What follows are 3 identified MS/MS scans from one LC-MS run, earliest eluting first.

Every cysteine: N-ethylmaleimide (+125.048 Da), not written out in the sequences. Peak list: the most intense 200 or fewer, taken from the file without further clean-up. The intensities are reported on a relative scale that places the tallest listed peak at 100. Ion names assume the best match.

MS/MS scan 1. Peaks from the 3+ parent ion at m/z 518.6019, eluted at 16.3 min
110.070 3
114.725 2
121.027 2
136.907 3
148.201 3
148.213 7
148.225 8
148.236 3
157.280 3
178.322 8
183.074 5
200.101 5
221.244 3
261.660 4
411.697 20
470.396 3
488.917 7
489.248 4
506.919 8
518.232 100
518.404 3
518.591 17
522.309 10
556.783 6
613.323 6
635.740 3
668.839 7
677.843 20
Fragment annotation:
- 110.070: Imm-H
- 183.074: b2-NH3+
- 200.101: b2+
- 261.660: y4++
- 522.309: y4+
- 556.783: y9++
- 613.323: y10++
- 668.839: y11-H2O++
- 677.843: y11++
Hits:
* AQELSHQTHPHLR	probable
Formula: C66H104N24O20; Theoretical neutral mass: 1552.7859 Da; Precursor error: -1.3 ppm

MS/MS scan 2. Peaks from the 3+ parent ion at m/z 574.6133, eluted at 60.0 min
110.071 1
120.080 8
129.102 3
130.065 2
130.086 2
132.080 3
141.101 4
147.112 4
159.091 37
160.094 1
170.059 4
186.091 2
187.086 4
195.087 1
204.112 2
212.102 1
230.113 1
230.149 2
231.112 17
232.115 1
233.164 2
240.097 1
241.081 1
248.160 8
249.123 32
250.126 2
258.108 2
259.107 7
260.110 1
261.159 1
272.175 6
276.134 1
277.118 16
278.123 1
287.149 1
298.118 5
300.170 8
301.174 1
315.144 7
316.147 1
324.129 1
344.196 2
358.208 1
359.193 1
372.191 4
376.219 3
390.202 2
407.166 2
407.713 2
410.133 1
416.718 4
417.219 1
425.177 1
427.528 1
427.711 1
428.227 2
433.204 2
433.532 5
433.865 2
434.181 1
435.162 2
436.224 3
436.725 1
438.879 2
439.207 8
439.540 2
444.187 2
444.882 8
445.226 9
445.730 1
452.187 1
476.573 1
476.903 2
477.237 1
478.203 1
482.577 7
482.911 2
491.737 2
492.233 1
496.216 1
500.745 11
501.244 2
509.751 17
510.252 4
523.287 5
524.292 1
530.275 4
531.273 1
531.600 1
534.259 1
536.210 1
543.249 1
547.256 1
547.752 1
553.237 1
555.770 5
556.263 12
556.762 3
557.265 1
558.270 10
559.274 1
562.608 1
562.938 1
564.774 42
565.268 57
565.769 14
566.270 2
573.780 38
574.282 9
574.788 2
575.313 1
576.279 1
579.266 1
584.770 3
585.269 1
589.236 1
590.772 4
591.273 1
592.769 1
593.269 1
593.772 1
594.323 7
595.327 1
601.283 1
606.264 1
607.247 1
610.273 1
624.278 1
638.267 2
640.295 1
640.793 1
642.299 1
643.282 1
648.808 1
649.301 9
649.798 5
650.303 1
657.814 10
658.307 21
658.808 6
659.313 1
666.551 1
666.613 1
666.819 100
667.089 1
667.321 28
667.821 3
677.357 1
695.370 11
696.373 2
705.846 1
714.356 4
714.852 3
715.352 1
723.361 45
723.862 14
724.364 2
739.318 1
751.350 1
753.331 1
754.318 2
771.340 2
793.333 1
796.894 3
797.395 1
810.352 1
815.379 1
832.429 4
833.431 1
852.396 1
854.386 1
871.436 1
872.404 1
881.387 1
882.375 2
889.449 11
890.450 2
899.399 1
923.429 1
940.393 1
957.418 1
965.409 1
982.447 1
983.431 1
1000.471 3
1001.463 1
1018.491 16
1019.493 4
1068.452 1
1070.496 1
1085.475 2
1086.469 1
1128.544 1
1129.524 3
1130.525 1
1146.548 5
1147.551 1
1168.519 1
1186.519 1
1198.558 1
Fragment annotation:
- 110.071: Imm-H
- 120.080: Imm-F
- 129.102: y1-H2O+
- 130.086: y1-NH3+
- 147.112: y1+
- 159.091: Imm-W
- 160.094: Imm-W isotope
- 195.087: int. GH
- 212.102: int. QT-H2O
- 230.113: int. QT
- 230.149: y2-H2O+
- 233.164: int. FL-CO
- 240.097: int. QE-H2O
- 248.160: y2+
- 249.123: a2+
- 250.126: a2+ isotope
- 258.108: int. QE
- 259.107: b2-H2O+
- 260.110: b2-H2O+ isotope
- 261.159: int. FL
- 272.175: int. LW-CO
- 276.134: int. FQ
- 277.118: b2+
- 278.123: b2+ isotope
- 287.149: int. WQ-CO
- 300.170: int. LW
- 301.174: int. LW isotope
- 315.144: int. WQ
- 316.147: int. WQ isotope
- 324.129: int. EGH
- 358.208: y3-H2O+
- 359.193: y3-NH3+
- 372.191: b3-H2O+
- 376.219: y3+
- 390.202: b3+
- 407.713: y7-H2O++
- 416.718: y7++
- 417.219: y7++ isotope
- 425.177: int. EGHT
- 428.227: int. LWQ
- 436.224: y8-H2O++
- 436.725: y8-H2O++ isotope
- 444.187: int. WQE
- 444.882: y11+++
- 445.226: y8++
- 445.730: y8++ isotope
- 452.187: int. QEGH
- 482.577: y12+++
- 482.911: y12+++ isotope
- 500.745: y9-H2O++
- 501.244: y9-H2O++ isotope
- 509.751: y9++
- 510.252: y9++ isotope
- 523.287: y4+
- 524.292: y4+ isotope
- 531.600: y13+++
- 558.270: b4-H2O+
- 559.274: b4-H2O+ isotope
- 564.774: y10-H2O++
- 565.268: y10-NH3++
- 565.769: y10-NH3++ isotope
- 566.270: y10-NH3++ 2nd isotope
- 576.279: b4+
- 594.323: y5+
- 595.327: y5+ isotope
- 657.814: y11-H2O++
- 658.307: y11-NH3++
- 658.808: y11-NH3++ isotope
- 659.313: y11-NH3++ 2nd isotope
- 666.819: y11++
- 667.321: y11++ isotope
- 667.821: y11++ 2nd isotope
- 677.357: y6-H2O+
- 695.370: y6+
- 696.373: y6+ isotope
- 714.356: y12-H2O++
- 714.852: y12-H2O++ isotope
- 715.352: y12-H2O++ 2nd isotope
- 723.361: y12++
- 723.862: y12++ isotope
- 724.364: y12++ 2nd isotope
- 796.894: y13++
- 797.395: y13++ isotope
- 832.429: y7+
- 833.431: y7+ isotope
- 871.436: y8-H2O+
- 889.449: y8+
- 890.450: y8+ isotope
- 1018.491: y9+
- 1019.493: y9+ isotope
- 1128.544: y10-H2O+
- 1129.524: y10-NH3+
- 1130.525: y10-NH3+ isotope
- 1146.548: y10+
- 1147.551: y10+ isotope
Hits:
* EFLWQEGHTAFQTK	secure
Formula: C80H112N20O23; Theoretical neutral mass: 1720.8209 Da; Precursor error: -1.7 ppm

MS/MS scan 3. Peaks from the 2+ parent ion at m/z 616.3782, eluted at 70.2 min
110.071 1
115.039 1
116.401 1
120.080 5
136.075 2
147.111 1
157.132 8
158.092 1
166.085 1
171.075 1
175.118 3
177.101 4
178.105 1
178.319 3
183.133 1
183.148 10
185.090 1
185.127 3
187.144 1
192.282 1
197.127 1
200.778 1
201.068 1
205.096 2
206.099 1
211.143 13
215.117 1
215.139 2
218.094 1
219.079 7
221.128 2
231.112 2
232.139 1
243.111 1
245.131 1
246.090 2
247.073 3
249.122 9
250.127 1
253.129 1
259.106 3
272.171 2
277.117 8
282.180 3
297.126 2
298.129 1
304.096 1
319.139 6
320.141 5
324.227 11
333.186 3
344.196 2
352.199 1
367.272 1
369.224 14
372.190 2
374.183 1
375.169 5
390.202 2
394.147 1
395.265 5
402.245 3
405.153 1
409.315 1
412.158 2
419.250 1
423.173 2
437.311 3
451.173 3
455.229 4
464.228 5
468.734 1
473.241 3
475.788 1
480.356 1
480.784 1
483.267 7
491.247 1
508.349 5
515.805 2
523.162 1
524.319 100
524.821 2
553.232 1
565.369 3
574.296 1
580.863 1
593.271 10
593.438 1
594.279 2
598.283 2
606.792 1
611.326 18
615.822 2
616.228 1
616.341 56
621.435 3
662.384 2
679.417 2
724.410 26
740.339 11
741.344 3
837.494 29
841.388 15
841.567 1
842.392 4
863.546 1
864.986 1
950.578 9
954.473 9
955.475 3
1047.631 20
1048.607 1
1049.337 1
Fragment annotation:
- 157.132: a2+
- 158.092: y1-NH3+
- 175.118: y1+
- 183.148: int. LP-CO
- 185.127: b2+
- 211.143: int. LP
- 243.111: int. QN
- 272.171: y2+
- 282.180: b3+
- 324.227: int. LPL
- 352.199: y3-NH3+
- 367.272: a4+
- 369.224: y3+
- 395.265: b4+
- 419.250: y7++
- 437.311: int. LPLL
- 475.788: y8++
- 480.356: a5+
- 483.267: y4+
- 508.349: b5+
- 515.805: y9-NH3++
- 524.319: y9++
- 524.821: y9++ isotope
- 565.369: int. PLLLQ
- 580.863: y10++
- 593.438: a6+
- 611.326: y5+
- 621.435: b6+
- 679.417: int. PLLLQN
- 724.410: y6+
- 837.494: y7+
- 950.578: y8+
- 1047.631: y9+
Hits:
* ALPLLLQNPPR	secure
Formula: C57H98N16O14; Theoretical neutral mass: 1230.7448 Da; Precursor error: -2.4 ppm
Probable second peptide in the scan: EFLTFEMTGR [z=2] - y2+ 232.139, b2+ 277.117, y3+ 333.186, b3+ 390.202, y4+ 464.228, b4+ 491.247, y5+ 593.271, y6+ 740.339, y7+ 841.388, y8+ 954.473

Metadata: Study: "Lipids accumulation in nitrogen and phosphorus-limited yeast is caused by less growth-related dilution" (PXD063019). Organisms in this study: Yarrowia lipolytica and Rhodotorula toruloides. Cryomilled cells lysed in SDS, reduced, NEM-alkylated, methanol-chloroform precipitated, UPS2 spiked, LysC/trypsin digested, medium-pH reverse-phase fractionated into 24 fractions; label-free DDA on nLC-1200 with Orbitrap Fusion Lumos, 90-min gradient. Recorded for this sample: strain: IFO0880; material: cells; method: label-free data-dependent acquisition, Orbitrap Fusion Lumos. Digestion of the proteins employed trypsin. Fragmented using HCD.